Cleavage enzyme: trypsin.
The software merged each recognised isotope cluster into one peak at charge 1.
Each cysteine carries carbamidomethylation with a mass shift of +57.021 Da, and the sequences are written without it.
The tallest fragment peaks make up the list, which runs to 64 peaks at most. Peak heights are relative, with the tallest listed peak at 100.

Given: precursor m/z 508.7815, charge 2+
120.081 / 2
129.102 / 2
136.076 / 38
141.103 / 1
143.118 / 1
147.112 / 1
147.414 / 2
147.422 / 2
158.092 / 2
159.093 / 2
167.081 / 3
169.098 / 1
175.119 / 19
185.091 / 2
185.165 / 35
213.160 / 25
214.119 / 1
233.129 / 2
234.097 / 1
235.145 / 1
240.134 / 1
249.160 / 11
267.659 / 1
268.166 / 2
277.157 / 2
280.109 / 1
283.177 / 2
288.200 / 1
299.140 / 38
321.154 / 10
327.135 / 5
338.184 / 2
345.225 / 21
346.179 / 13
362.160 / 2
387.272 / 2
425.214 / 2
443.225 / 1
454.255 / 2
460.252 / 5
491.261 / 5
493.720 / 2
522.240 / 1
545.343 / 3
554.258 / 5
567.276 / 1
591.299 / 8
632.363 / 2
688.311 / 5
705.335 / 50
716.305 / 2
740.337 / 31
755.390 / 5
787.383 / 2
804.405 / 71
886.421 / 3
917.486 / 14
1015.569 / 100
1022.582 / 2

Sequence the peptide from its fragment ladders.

With m/z 508.7815 and charge 2+, the precursor has a neutral mass of 1015.548 Da.

y ions read from the C-terminal end; the starting point is water plus a proton (19.018):
y1 175.119: +156.101 = R
y2 288.200: +113.081 = L/I
y3 345.225: +57.025 = G
y4 460.252: +115.027 = D
y5 591.299: +131.047 = M
y6 705.335: +114.036 = N
y7 804.405: +99.070 = V
y8 917.486: +113.081 = L/I
Gap from the last y ion to MH+: 99.07 = V

Peptide match VLVNMDGIR; calc. mass 1015.548 Da. The masses do not tell L from I, so that choice is not read from the ladders.

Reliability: high
Peak labels:
ion	m/z
y(1)-NH3	158.092
y(1)	175.119
a(2)	185.165
b(2)	213.160
VN internal	214.119
y(2)	288.200
y(3)	345.225
y(4)-NH3	443.225
y(4)	460.252
y(5)	591.299
y(6)-NH3	688.311
y(6)	705.335
y(7)-NH3	787.383
y(7)	804.405
y(8)	917.486